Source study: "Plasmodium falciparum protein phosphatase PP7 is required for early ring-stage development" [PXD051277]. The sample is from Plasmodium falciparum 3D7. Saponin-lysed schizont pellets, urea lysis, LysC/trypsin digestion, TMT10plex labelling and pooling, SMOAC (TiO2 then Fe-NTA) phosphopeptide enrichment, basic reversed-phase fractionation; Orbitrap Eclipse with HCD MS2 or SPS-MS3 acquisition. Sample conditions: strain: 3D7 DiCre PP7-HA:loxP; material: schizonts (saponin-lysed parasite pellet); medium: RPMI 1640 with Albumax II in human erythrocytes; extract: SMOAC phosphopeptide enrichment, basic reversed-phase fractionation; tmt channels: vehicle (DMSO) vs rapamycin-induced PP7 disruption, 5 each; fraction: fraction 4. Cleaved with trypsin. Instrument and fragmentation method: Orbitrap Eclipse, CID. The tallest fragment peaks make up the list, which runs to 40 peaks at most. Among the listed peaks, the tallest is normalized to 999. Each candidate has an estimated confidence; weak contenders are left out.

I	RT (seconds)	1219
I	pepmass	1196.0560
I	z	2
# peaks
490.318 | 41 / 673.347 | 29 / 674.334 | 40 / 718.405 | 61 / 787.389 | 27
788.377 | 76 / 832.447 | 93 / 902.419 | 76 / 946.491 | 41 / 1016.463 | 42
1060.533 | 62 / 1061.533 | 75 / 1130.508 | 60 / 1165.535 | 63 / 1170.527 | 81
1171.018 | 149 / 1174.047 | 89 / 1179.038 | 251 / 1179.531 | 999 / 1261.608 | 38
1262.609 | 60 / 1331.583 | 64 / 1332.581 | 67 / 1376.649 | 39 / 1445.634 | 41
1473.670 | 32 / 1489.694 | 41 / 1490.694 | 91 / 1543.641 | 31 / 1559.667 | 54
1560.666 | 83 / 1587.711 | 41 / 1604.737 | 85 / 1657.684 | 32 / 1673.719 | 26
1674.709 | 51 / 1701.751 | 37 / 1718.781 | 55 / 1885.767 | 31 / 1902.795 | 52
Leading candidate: [+229.1629]-NNTNNN[+0.9840]NNSNNNNNNNK[+229.1629] (0.65) / [+229.1629]-NNTNN[+0.9840]NNNSNNNNNNNK[+229.1629] (0.10) / [+229.1629]-N[+0.9840]NTNNNNNSNNNNNNNK[+229.1629] (0.10) / [+229.1629]-NNTN[+0.9840]NNNNSNNNNNNNK[+229.1629] (0.05)
Localization is not certain.
Protein: Translation initiation factor eIF2B subunit beta (PF3D7_1250600, Q8I4S8)
Neutral mass: 2390.097 Da
Annotated peaks (first sequence): y2+ +NK[+229.1629] (490.318), y4+ +NN (718.405), y5+ +N (832.447), y6+ +N (946.491), y7+ +N (1060.533), y9+ +SN (1261.608), y11+ +NN (1489.694), y12+ +N[+0.9840] (1604.737), y13+ +N (1718.781), b4+ (673.347), b5+ +N (787.389), b6+ +N[+0.9840] (902.419), b7+ +N (1016.463), b8+ +N (1130.508), b10+ +SN (1331.583), b11+ +N (1445.634), b12+ +N (1559.667), b13+ +N (1673.719), y12-NH3+ (1587.711), y13-NH3+ (1701.751), y7+ iso1 (1061.533), b10+ iso1 (1332.581), b12+ iso1 (1560.666), b13+ iso1 (1674.709)